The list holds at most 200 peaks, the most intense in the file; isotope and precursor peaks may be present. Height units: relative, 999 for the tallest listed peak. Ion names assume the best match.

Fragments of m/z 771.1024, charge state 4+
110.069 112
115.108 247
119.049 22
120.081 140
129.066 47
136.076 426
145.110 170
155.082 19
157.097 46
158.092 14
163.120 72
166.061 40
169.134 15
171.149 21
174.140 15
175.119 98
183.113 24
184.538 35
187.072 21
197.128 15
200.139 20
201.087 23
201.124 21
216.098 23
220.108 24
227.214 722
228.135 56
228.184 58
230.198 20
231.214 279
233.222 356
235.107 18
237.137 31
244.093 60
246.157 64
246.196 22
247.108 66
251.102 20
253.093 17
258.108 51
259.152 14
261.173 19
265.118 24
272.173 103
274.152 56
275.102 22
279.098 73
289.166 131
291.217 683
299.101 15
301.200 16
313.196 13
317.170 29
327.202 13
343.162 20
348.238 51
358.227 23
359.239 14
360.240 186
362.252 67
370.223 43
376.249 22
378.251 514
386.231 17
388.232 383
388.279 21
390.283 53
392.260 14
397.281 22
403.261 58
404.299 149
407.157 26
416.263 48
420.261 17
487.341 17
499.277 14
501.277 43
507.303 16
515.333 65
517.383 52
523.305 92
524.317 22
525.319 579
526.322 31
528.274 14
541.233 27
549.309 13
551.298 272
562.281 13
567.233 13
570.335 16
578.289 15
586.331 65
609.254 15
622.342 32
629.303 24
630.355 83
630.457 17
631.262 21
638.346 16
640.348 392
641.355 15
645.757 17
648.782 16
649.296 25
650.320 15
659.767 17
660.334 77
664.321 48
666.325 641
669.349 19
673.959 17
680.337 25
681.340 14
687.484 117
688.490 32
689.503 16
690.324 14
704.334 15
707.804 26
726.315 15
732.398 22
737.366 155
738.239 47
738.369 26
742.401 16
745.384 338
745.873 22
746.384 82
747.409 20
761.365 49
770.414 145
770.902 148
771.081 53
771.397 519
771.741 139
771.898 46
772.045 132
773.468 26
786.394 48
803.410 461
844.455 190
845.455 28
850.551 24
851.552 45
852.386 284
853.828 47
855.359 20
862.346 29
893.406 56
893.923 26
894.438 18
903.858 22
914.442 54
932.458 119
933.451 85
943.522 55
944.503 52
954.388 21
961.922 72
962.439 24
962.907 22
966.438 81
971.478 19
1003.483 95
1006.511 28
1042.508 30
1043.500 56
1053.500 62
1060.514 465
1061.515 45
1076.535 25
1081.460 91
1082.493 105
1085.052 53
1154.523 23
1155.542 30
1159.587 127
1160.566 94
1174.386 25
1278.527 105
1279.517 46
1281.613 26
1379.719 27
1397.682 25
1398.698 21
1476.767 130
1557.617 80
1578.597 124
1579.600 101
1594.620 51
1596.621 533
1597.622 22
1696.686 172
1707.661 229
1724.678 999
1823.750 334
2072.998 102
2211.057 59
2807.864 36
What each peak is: y1 +K[iTRAQ4plex] 291.217, y2 +S 378.251, y3 +F 525.319, y4 +D 640.348, y5 +Y 803.410, y6 +E 932.458, y7 +A 1003.483, y8 +G 1060.514, y9 +V 1159.587, b2 +[iTRAQ4plex]-GS 289.166, b3 +V 388.232, b4 +Y 551.298, b5 +D 666.325, b6 +A 737.366, b7 +D 852.386, b8 +N 966.438, b9 +D 1081.460, b13 1596.621, b14 +Q 1724.678, b15 +V 1823.750, y3-H2O 507.303, y4-H2O 622.342, y5-NH3 786.394, y6-H2O 914.442, y8-H2O 1042.508, y8-NH3 1043.500, b3-H2O 370.223, b11-H2O 1278.527, b13-H2O 1578.597, b14-NH3 1707.661, a1 174.140, a2 261.173, a3 360.240, a4 523.305, a14 1696.686, GA internal 129.066, VG internal 157.097, DA internal 187.072, QV-CO internal 200.139, AE internal 201.087, NT internal 216.098, QV internal 228.135, FS internal 235.107, TY-H2O internal 247.108, YD-CO internal 251.102, GAE internal 258.108, TY internal 265.118, YD internal 279.098, QVV internal 327.202, immonium F 120.081, immonium Y 136.076, cleaved tag 145.110, reporter ion 115.108, y3 M+1 526.322, y4 M+1 641.355, b6 M+1 738.369, y8 M+1 1061.515, b13-H2O M+1 1579.600, b13 M+1 1597.622
Call: [iTRAQ4plex]-GSVYDADNDNTYDQVVVGAEYDFSK[iTRAQ4plex] plus a sodium ion in place of a proton (+21.982 Da), site not determined
ID confidence: strong
Observed mass: 3080.380 Da

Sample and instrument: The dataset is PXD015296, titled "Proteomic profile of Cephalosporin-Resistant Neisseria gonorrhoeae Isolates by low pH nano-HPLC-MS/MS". Source species: Neisseria gonorrhoeae. Recorded for this sample: material: cells; medium: GC agar; time: 20 h growth; extract: whole-cell lysate, tryptic peptides; itraq channels: reference strain ATCC 49226 (114) and three cephalosporin-resistant clinical isolates (115, 116, 117). Digestion of the proteins employed trypsin. Mass spectrometer: Q Exactive.